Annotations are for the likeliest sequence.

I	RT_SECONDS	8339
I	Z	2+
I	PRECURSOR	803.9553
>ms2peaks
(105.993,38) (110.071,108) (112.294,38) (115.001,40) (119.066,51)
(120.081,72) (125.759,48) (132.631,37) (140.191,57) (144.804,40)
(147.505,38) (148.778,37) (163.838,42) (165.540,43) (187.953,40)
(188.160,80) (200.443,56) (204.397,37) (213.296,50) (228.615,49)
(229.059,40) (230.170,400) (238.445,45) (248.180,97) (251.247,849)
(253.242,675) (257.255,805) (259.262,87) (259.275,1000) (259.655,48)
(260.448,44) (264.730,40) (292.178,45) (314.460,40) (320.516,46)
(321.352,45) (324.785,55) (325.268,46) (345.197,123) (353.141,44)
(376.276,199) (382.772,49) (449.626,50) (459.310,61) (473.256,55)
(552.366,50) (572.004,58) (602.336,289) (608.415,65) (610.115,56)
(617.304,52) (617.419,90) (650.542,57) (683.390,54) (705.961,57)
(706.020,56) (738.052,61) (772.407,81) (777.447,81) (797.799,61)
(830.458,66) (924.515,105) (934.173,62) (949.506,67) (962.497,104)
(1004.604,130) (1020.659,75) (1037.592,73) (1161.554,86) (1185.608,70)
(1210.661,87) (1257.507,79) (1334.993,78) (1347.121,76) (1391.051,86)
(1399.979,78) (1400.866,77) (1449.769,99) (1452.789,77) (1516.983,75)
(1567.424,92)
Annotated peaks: 376.276 [y1]; 617.419 [y3]; 777.447 [y4]; 924.515 [y5]; 1037.592 [y6]; 345.197 [b1]; 473.256 [b2]; 683.390 [b4]; 830.458 [b5]; 120.081 [imm. F]; 230.170 [tag ion]
Top hit: (tmt)-DQPLFC(cam)LQK(tmt), 90%
Modifications: a TMT 6/10/11-plex tag on the N-terminus, carbamidomethylation on C6 and a TMT 6/10/11-plex tag on K9
Elemental formula: C67[13C]8H121N15[15N]2O19S
Bond coverage: 7 of 8
Observed mass: 1605.896 Da

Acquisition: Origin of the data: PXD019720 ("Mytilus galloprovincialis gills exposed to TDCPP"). Derived from Mytilus galloprovincialis. Experimental condition: run type: fraction series; material: gills; mixed conditions: control, solvent control (acetone) and TDCPP 10 µg/L at 7 and 28 days; extract: high pH reversed-phase peptide fraction; fraction: fraction 6. Proteolytic enzyme: trypsin. What were the spectra measured on? LTQ Orbitrap Elite.